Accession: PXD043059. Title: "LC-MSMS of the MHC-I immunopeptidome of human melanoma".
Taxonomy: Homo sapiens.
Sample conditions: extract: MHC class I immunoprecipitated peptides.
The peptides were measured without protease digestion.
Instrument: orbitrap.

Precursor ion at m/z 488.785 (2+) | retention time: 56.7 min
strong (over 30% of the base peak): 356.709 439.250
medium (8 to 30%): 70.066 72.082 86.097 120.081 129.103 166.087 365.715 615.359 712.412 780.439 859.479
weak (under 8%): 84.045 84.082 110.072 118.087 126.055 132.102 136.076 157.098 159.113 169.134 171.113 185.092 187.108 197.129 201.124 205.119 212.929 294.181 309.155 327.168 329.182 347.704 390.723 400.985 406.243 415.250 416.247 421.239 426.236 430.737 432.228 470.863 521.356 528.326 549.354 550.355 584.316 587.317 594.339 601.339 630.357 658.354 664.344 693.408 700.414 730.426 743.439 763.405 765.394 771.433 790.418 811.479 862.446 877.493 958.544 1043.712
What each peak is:
y1: 166.087
y2: 294.181
y5: 594.339
y6: 693.408
y7: 780.439
y7++: 390.723
y8: 877.493
y8++: 439.250
b2: 197.129
b8: 811.479
b8++: 406.243
y7-NH3: 763.405
y8-H2O: 859.479
y8-NH3++: 430.737
a2: 169.134
internal-PS-CO: 157.098
internal-SV-CO: 159.113
internal-PS: 185.092
internal-SV: 187.108
internal-PSVRGS: 584.316
P immonium: 70.066
V immonium: 72.082
K-NH3 immonium: 84.082
F immonium: 120.081
Assignment: VPSVRGSKF
Probability: 99%
Modifications: none
Calculated mass: 975.5502 Da
Intensity explained: 59%
Taxon: Homo sapiens